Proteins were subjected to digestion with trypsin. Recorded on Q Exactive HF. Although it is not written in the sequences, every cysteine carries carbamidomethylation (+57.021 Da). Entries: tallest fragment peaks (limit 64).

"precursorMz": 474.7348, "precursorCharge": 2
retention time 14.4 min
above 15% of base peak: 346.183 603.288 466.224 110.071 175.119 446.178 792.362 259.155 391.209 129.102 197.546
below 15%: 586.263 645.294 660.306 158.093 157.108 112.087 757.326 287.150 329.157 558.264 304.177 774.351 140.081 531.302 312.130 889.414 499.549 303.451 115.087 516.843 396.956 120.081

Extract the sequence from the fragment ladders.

From precursor m/z 474.7348 and charge 2+, the neutral mass comes to 947.455 Da.

Here is the y series, read from the C-terminus and starting from water plus a proton (19.018):
y1 175.119: +156.101 = R
y3 346.183: +171.064 = a mass that would fit G + N
y5 558.264: +212.081 = a mass that would fit D + P
y6 645.294: +87.030 = S
y7 792.362: +147.068 = F
From the last y ion up to MH+: 156.10 = R

Take a proton (1.007) as the start and read the b series from the N-terminus:
b2 304.177: +303.170 = a mass that would fit F + R
b3 391.209: +87.032 = S
b5 603.288: +212.079 = a mass that would fit D + P
b6 660.306: +57.018 = G
b7 774.351: +114.045 = N
Beyond the last b ion, up to the whole peptide (MH+, less water): 156.10 = R

So far the sequence reads RFS[gap 212.079]GNR, with masses in place of the unread parts.

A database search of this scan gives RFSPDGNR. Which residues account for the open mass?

PD weighs 212.080, for the gap of 212.079.
Its calculated mass is 947.457 Da, and the precursor gives 947.455.

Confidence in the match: confident
Identified fragments: 175.119 (y(1)) | 346.183 (y(3)) | 558.264 (y(5)) | 645.294 (y(6)) | 792.362 (y(7)) | 304.177 (b(2)) | 391.209 (b(3)) | 603.288 (b(5)) | 660.306 (b(6)) | 774.351 (b(7)) | 157.108 (y(1)-H2O) | 158.093 (y(1)-NH3) | 329.157 (y(3)-NH3) | 287.150 (b(2)-NH3) | 586.263 (b(5)-NH3) | 757.326 (b(7)-NH3) | 466.224 (precursor-NH3++) | 112.087 (immonium R-NH3) | 120.081 (immonium F)